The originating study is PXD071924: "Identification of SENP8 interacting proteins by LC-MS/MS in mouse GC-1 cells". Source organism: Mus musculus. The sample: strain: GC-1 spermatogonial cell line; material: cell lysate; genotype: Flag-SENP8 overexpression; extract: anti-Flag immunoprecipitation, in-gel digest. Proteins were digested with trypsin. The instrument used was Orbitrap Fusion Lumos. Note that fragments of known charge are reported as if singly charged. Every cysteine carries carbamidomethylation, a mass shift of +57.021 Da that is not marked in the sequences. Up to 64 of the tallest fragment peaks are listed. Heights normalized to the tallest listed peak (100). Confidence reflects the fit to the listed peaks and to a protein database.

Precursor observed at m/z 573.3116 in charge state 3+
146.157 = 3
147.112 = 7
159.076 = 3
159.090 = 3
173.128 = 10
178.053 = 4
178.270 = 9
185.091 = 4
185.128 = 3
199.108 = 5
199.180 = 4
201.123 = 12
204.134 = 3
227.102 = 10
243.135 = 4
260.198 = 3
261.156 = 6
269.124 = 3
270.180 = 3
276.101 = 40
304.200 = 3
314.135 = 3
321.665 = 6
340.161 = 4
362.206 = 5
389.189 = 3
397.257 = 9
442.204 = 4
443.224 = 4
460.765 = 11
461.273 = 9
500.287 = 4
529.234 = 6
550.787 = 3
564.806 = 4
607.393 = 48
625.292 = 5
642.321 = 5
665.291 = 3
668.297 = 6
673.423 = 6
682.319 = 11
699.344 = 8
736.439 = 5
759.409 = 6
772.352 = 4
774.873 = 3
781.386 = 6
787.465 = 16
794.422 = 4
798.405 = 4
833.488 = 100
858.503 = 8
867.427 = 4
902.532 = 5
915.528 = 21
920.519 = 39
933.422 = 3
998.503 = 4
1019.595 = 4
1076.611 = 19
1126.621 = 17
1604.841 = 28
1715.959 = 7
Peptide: ISGNNK(fo)GVSPEPIHLK
How sure: 85%
Runners-up: none close
Elemental formula: C75H124N22O24
Mass error: -1.7 ppm
Explained intensity: 62%
Bonds covered: 11 of 15
Source protein: Dynamin-1-like protein (Dnm1l, Q8K1M6)
Order not fixed by the main ion series: G3-K6, P12-I13
Ion assignments: 147.112 y1, 173.128 a2, 185.091 int. SP, 199.108 int. PE-28, 201.123 b2, 227.102 int. PE, 260.198 y2, 304.200 y5(2+), 314.135 int. SPE, 321.665 b6(2+), 397.257 y3, 442.204 int. GNNK(fo), 443.224 b9(2+), 460.765 y8(2+), 607.393 y5, 625.292 b6-17, 642.321 b6, 682.319 b7-17, 699.344 b7, 736.439 y6, 759.409 y14(2+), 781.386 b8-17, 798.405 b8, 833.488 y7, 867.427 b9-18, 920.519 y8, 1019.595 y9, 1076.611 y10, 1604.841 y15